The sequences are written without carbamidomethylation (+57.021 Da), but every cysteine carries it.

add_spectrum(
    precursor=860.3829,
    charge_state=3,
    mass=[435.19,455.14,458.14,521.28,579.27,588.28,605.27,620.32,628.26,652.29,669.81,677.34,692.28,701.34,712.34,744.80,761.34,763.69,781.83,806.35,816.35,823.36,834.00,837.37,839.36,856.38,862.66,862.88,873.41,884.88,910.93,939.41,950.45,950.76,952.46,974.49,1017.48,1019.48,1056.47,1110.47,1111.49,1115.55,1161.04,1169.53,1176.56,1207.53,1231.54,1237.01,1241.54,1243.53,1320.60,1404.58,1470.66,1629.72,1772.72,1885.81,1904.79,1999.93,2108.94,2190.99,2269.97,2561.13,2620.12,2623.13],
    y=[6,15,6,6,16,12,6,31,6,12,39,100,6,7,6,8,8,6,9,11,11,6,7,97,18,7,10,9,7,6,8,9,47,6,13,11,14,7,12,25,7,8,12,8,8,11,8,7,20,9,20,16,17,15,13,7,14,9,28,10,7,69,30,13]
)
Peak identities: 620.32 (y5); 677.34 (y6 +G); 837.37 (y7 +C); 950.45 (y8 +I); 1110.47 (y9 +C); 1241.54 (y10 +M); 1404.58 (y11 +Y); 781.83 (y13²⁺ +GT); 2190.99 (y18); 1017.48 (b8); 588.28 (b10²⁺ +GT); 669.81 (b11²⁺ +Y); 1629.72 (b13 +MC); 744.80 (y12-NH3²⁺); 579.27 (b10-H2O²⁺); 1320.60 (b11-H2O); 806.35 (b13-H2O²⁺); 862.88 (b14-H2O²⁺); 1885.81 (b15-NH3); 455.14 (int(YMC))
Leading candidate: QMECKNLIGTYMCICGPGYQR
Conf.: 0.90
Close rivals: none close
Modifications: only the fixed ones | Molecular formula: C107H171N31O33S5 | Share of listed intensity explained: 51% | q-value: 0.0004 | Species: Homo sapiens | Precursor neutral mass: 2578.127 Da | Order not shown by the fragments: Q1-E3, C4-I8, G9-T10, P17-R21

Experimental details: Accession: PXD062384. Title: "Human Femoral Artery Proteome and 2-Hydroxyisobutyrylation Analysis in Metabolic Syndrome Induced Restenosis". Sampled organism(s): Homo sapiens. Enzyme: trypsin. For these measurements the instrument was timsTOF Pro. Multiply charged fragments may be listed at their singly charged m/z, since the data were charge-deconvoluted.